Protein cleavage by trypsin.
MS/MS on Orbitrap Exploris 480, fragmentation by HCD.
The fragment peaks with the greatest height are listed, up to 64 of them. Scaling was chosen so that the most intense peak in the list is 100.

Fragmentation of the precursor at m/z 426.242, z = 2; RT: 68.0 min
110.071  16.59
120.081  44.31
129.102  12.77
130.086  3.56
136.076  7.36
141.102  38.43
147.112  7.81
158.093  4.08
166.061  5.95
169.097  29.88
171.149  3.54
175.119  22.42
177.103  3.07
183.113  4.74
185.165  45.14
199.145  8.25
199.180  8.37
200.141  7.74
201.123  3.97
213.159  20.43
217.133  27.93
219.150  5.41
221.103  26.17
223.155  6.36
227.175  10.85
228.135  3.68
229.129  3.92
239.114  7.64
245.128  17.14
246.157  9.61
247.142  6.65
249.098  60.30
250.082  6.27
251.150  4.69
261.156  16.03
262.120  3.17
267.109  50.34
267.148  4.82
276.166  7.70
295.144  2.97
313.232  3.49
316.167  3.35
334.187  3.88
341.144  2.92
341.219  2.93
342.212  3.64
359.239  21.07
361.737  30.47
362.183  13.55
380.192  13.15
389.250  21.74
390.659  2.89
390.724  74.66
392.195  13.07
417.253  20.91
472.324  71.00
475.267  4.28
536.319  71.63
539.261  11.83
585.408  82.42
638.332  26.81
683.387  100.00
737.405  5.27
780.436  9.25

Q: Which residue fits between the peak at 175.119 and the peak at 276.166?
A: With a residue mass of 101.048, threonine (T) matches the gap of 101.047.

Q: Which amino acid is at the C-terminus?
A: It is arginine (R).

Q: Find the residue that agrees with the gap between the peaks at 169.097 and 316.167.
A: A residue mass of 147.068, that of phenylalanine (F), matches the observed gap of 147.070.

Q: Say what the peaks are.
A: 175.119 = y1+ | 276.166 = y2+ | 389.250 = y3+ | 536.319 = y4+ | 683.387 = y5+ | 780.436 = y6+ | 390.724 = y6++ | 169.097 = b2+ | 316.167 = b3+ | 158.093 = y1-NH3+ | 141.102 = a2+ | 120.081 = imm. F

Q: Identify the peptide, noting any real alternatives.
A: APFFLTR (prob. 0.99)
Apparently also in the isolation window: LVVFMNK (2+, m/z 425.75): 147.112 = y1+ | 213.159 = b2+ | 261.156 = y2+ | 392.195 = y3+ | 539.261 = y4+ | 638.332 = y5+ | 737.405 = y6+